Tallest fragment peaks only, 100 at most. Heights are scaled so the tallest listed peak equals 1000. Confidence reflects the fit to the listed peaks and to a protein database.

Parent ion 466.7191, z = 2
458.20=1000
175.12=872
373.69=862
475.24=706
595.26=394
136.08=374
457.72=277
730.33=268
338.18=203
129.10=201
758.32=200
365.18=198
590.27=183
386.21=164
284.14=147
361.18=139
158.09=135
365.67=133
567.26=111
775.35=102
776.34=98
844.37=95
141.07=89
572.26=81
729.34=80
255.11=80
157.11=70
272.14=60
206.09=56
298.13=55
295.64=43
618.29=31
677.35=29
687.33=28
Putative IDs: {"RDAHDYR": "80%", "RDADHYR": "20%"}
Neutral mass: 931.424 Da
Ion assignments, assuming the first: {"136.08": "immonium Y", "157.11": "y1-H2O", "158.09": "y1-NH3", "175.12": "y1", "255.11": "b2-NH3", "272.14": "b2", "295.64": "y4++", "298.13": "b5++", "338.18": "y2", "457.72": "precursor-H2O++", "458.20": "precursor-NH3++", "567.26": "a5", "572.26": "y4-H2O", "590.27": "y4", "595.26": "b5", "730.33": "a6", "758.32": "b6", "776.34": "y6"}

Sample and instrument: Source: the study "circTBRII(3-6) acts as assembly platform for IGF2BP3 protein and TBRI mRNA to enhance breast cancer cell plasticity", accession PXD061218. organism=Homo sapiens. Recorded for this sample: strain: MDA-MB-231; material: cell lysate; extract: RNA pull-down with biotinylated antisense probe, on-bead tryptic digest. For digestion, trypsin was used. The peptide ions were fragmented by HCD; the mass spectrometer was Orbitrap Exploris 480.